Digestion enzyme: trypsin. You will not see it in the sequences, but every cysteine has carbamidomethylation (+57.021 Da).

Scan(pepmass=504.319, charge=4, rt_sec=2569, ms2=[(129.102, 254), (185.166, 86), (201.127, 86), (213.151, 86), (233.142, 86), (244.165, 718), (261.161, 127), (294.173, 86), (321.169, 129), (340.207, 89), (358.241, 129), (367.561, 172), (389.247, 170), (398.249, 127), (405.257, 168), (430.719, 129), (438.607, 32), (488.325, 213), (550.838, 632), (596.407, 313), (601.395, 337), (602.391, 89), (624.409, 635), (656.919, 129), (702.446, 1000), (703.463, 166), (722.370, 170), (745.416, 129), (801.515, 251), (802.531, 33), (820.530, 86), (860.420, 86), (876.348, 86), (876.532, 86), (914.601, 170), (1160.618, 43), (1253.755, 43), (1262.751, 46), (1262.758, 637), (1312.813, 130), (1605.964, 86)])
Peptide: RLAGLLKPGGHLVTLVTLR
Confidence in the match: firm, 99%
Formula: C92H164N28O22
Theoretical neutral mass: 2013.2575 Da
Intensity explained: 59%
Observed mass: 2013.247 Da
Order not shown by the fragments: R1-G4, P8-H11, T17-R19
Assignments: 389.247: y3, 488.325: y4, 601.395: y5, 702.446: y6, 801.515: y7, 914.601: y8, 1262.758: y12, 398.249: b4, 624.409: b6, 550.838: b11^2, 367.561: b11^3, 405.257: b12^3, 1312.813: b13, 656.919: b13^2, 602.391: y5 M+1, 802.531: y7 M+1